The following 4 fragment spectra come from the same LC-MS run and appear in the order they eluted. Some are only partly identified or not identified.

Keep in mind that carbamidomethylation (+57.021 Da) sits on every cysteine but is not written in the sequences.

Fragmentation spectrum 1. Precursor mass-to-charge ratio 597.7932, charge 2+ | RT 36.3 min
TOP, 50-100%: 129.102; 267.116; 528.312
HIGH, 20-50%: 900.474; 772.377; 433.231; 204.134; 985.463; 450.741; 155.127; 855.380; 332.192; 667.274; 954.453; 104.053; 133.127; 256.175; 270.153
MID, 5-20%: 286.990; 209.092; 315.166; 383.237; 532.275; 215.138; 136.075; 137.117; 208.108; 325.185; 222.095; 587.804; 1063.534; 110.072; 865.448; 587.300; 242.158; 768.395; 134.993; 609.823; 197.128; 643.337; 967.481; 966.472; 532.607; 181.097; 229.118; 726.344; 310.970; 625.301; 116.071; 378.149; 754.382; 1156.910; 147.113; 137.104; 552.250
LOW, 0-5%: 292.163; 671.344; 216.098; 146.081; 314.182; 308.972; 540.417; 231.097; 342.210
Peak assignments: y1+ +K 147.113, y2+ +G 204.134, y3+ +Q 332.192, y5+ +PV 528.312, y6+ +D 643.337, y7+ +E 772.377, y8+ +K 900.474, y8++ 450.741, y9+ +Y 1063.534, y9++ 532.275, b4+ 552.250, b5+ +D 667.274, y1-H2O+ 129.102, y3-H2O+ 314.182, y3-NH3+ 315.166, y7-H2O+ 754.382, a2+ 267.116, int. PV 197.128, int. YK 292.163, int. PVQ 325.185, imm. M 104.053, imm. Y 136.075
What it could be:
  MYKEDPVQGK - 99%

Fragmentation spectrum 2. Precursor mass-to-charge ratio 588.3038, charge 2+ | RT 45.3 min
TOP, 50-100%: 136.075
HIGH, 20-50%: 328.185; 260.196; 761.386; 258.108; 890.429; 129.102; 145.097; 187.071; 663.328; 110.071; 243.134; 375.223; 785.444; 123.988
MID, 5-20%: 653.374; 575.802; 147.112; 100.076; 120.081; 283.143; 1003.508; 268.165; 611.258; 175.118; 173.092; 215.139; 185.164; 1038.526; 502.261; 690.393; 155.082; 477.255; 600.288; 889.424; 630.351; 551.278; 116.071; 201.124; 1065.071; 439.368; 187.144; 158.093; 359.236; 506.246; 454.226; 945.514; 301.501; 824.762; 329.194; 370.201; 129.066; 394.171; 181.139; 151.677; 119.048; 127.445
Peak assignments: y1+ +K 147.112, y2+ +L 260.196, y3+ +D 375.223, y1-H2O+ 129.102, b8-H2O++ 506.246
What it could be:
  (+43.01)-ELEVRMDLK - 45%

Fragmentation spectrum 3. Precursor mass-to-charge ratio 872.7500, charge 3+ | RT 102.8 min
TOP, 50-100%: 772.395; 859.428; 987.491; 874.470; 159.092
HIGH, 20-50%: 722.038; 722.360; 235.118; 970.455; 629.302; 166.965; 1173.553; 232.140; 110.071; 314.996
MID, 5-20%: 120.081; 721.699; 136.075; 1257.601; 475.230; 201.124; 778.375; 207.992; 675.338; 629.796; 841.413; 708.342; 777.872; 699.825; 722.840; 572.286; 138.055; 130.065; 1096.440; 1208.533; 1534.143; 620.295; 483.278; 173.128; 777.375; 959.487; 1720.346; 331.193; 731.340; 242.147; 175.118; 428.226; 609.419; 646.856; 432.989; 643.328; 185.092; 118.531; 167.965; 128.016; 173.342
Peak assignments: y1+ +R 175.118, y2+ +G 232.140, y4+ +QN(+0.98) 475.230, y6+ +SI 675.338, y7+ +P 772.395, y8+ +S 859.428, y9+ +Q 987.491, y10+ +W 1173.553, b2+ +HP 235.118, b5+ +ISH 572.286, b6+ +A 643.328, b12+ 1257.601, b12++ 629.302, y8-H2O+ 841.413, y9-NH3+ 970.455, b12-H2O++ 620.295, int. IS-CO 173.128, int. SP 185.092, int. IS 201.124, int. IQ 242.147, imm. H 110.071, imm. W 159.092
What it could be:
  HPISHAIDGTNNWWQSPSIQN(+0.98)GR - 95%
  HPISHAIDGTNNWWQSPSIQ(+0.98)NGR - 5%
The fragments leave the site open.

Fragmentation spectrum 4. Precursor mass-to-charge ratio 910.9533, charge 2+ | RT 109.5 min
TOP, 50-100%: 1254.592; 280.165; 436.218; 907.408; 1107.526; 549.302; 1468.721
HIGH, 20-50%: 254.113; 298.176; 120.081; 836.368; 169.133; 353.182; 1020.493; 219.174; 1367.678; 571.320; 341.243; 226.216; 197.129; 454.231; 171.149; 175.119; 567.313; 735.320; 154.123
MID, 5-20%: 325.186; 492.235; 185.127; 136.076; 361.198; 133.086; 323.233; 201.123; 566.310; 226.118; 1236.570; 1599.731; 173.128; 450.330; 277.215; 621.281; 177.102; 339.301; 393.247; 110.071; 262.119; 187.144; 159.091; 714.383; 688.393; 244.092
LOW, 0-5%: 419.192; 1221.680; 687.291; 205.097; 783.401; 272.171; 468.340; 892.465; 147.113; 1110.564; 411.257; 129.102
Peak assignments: y1+ +R 175.119, y2+ +W 361.198, y3+ +M 492.235, y4+ +E 621.281, y5+ +N 735.320, y6+ +T 836.368, y7+ +A 907.408, y8+ +L 1020.493, y9+ +S 1107.526, y10+ +F 1254.592, y11+ +I 1367.678, y12+ +T 1468.721, b2+ +(+42.01)-NP 254.113, b3+ +V 353.182, b4+ +T 454.231, b5+ +I 567.313, b6+ +F 714.383, y10-H2O+ 1236.570, b4-H2O+ 436.218, b5-H2O+ 549.302, b7-H2O+ 783.401, a2+ 226.118, a3+ 325.186, int. PV-CO 169.133, int. VT-CO 173.128, int. LA 185.127, int. PV 197.129, int. VT 201.123, int. NE 244.092, int. PVT-H2O 280.165, int. PVT 298.176, int. PVTI 411.257, imm. F 120.081, imm. W 159.091
What it could be:
  (+42.01)-NPVTIFSLATNEMWR - 99%

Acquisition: organism=Homo sapiens. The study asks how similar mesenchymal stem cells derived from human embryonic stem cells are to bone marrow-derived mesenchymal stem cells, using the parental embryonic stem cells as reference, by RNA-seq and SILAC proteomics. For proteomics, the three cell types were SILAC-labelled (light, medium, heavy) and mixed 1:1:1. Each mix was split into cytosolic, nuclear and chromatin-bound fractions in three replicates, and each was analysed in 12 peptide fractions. Experimental condition: material: cultured cells; method: SILAC triplex (light, medium, heavy), Q Exactive HCD DDA; mixed cell types: embryonic stem cells, embryonic stem cell-derived MSC, bone marrow-derived MSC; extract: chromatin-bound protein fraction; fraction: 5. The proteins had been digested by trypsin. Fragmentation technique: HCD.